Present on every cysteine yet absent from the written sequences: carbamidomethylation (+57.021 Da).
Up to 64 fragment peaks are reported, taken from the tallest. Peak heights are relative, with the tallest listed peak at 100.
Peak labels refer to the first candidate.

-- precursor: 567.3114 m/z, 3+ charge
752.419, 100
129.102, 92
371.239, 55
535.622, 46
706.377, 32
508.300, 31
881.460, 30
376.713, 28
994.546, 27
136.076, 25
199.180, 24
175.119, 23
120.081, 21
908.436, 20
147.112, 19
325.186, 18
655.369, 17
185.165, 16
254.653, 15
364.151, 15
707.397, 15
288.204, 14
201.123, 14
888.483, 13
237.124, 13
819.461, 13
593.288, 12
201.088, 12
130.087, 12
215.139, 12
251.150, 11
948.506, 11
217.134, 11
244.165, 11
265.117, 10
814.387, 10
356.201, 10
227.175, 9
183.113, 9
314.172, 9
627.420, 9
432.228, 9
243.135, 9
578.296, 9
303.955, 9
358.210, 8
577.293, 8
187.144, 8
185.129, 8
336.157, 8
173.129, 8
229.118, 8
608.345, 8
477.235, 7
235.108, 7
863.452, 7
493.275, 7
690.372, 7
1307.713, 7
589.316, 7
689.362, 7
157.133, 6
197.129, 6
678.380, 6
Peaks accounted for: {"175.119": "y1 +R", "371.239": "y3 +PV", "508.300": "y4 +H", "254.653": "y4++", "655.369": "y5 +F", "752.419": "y6 +P", "376.713": "y6++", "881.460": "y7 +E", "994.546": "y8 +L", "1307.713": "y11 +AEI", "593.288": "b5", "706.377": "b6 +I", "819.461": "b7 +L", "948.506": "b8 +E", "863.452": "y7-H2O", "432.228": "y7-H2O++", "678.380": "a6", "197.129": "int. PV", "199.180": "int. IL-CO", "201.088": "int. AE", "215.139": "int. EI-CO", "227.175": "int. IL", "235.108": "int. YA", "237.124": "int. TY-CO", "243.135": "int. EI", "265.117": "int. TY", "314.172": "int. AEI", "336.157": "int. TYA", "364.151": "int. YAE", "477.235": "int. YAEI", "120.081": "immonium F", "136.076": "immonium Y"}
Call: KTYAEILEPFHPVR
Confidence: almost certain, 99%
Not ruled out: none
Calculated mass: 1698.9093 Da
Mass error: +1.8 ppm
Intensity explained: 57%
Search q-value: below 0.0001
Order not fixed by the main ion series: K1-Y3, A4-E5, P12-V13

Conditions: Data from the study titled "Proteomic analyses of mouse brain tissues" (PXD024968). The sample material stems from Mus musculus. Proteins were cut into peptides with trypsin. The instrument was Q Exactive HF, and the fragmentation method was HCD.